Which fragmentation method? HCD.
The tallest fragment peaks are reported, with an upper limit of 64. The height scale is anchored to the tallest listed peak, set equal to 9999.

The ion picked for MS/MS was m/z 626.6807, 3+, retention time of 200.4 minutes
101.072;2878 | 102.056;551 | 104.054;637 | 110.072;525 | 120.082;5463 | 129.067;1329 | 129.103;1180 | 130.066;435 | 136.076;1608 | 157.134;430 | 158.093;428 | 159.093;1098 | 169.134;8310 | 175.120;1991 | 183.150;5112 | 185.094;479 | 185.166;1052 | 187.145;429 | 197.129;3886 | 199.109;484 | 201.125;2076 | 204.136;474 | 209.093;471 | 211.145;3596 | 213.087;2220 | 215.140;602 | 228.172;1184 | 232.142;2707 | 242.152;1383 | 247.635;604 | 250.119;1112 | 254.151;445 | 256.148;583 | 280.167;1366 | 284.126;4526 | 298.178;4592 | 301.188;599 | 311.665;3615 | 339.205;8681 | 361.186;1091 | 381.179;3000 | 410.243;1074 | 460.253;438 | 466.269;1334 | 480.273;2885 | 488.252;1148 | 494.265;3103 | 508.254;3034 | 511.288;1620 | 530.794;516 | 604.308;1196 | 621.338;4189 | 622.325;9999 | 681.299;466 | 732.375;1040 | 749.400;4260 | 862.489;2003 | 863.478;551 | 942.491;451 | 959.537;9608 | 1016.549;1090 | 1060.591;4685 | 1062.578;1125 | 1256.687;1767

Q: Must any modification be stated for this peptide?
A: No, none to report.

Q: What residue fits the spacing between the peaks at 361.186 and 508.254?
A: The two peaks differ by 147.068; this matches phenylalanine (F), residue mass 147.068.

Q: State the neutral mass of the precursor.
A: Applying (m/z − 1.00728) × 3 yields 1877.020 Da.

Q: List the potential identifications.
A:
- PDAPLQPVTPLQLFEGR (prob. 99%)

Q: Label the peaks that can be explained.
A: [(175.12, "y1 +R"), (232.14, "y2 +G"), (361.19, "y3 +E"), (508.25, "y4 +F"), (621.34, "y5 +L"), (749.40, "y6 +Q"), (862.49, "y7 +L"), (959.54, "y8 +P"), (480.27, "y8^2"), (1060.59, "y9 +T"), (530.79, "y9^2"), (213.09, "b2 +PD"), (284.13, "b3 +A"), (381.18, "b4 +P"), (494.27, "b5 +L"), (622.33, "b6 +Q"), (1016.55, "b10"), (158.09, "y1-NH3"), (732.38, "y6-NH3"), (604.31, "b6-H2O"), (185.09, "a2"), (466.27, "a5"), (169.13, "internal PV-CO"), (183.15, "internal PL-CO"), (197.13, "internal PV"), (199.11, "internal TP"), (201.13, "internal VT"), (211.15, "internal PL"), (242.15, "internal LQ"), (280.17, "internal PVT-H2O"), (298.18, "internal PVT"), (339.21, "internal PLQ"), (410.24, "internal APLQ"), (101.07, "Q immonium"), (102.06, "E immonium"), (120.08, "F immonium")]

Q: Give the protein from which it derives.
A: Complement C4-A (C4A, P0C0L4), residues 1431 to 1447 (shared; other genes: 1).

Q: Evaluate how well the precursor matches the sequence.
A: Compared with the calculated m/z (626.6755), the error amounts to +8.3 ppm.

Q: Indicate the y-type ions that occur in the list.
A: y1, y2, y3, y4, y5, y6, y7, y8 and y9.